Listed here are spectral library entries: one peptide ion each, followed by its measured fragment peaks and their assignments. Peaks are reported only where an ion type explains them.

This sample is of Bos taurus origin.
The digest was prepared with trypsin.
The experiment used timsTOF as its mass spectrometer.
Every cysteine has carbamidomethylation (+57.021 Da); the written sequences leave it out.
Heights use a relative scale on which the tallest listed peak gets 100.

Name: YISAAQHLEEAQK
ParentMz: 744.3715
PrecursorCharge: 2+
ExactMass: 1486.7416
mz: [346.176, 364.181, 475.249, 562.785, 606.297, 634.310, 717.363, 771.365, 854.438, 965.456, 1195.587, 1211.588, 1341.642, 1487.739]
height: [2, 2, 3, 4, 28, 3, 4, 2, 5, 4, 2, 11, 3, 100]
ann: ["b3-H2O", "b3", "y4", "y10 2+", "y11 2+", "b6", "y6", "b7", "y7", "y8-NH3", "b11-H2O", "y11", "b12", "p"]
How sure: almost certain, 99%